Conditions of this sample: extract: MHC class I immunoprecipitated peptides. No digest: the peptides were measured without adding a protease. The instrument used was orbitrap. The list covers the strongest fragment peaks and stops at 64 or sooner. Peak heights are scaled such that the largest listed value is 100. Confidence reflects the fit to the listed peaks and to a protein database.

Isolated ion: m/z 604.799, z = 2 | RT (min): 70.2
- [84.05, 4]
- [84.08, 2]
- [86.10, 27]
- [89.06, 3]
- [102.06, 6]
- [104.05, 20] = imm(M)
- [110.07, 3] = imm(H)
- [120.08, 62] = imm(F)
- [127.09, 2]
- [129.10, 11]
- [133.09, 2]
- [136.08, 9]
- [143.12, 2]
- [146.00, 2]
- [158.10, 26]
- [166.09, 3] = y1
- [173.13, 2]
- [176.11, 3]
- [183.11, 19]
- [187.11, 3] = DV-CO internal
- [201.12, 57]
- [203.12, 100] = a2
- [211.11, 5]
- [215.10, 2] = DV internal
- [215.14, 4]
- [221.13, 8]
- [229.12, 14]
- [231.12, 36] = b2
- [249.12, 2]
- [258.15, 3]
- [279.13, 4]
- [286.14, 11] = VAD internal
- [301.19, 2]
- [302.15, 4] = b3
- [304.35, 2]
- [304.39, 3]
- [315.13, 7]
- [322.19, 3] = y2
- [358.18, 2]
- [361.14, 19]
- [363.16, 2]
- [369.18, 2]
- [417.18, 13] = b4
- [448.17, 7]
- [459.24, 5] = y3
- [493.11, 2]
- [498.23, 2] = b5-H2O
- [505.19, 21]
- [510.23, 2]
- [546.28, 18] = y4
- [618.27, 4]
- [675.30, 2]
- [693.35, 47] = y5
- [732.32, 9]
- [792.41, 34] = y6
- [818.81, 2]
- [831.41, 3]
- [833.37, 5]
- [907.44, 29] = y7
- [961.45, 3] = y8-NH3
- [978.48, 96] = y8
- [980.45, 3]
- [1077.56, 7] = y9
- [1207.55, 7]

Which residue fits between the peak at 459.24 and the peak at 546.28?
A gap of 87.04 fits serine (S), residue mass 87.03.

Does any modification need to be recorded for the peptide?
Negative.

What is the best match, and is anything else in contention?
MVADVFSHRF
Match confidence: 99%

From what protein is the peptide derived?
Ubiquitin carboxyl-terminal hydrolase 11 (USP11, P51784), residues 541 to 550.

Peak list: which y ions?
y1, y2, y3, y4, y5, y6, y7, y8 and y9.

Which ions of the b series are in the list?
b2, b3 and b4.

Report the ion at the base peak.
You are looking at a2 at m/z 203.12, which corresponds to the first 2 residues (MV), charge 1+, minus CO.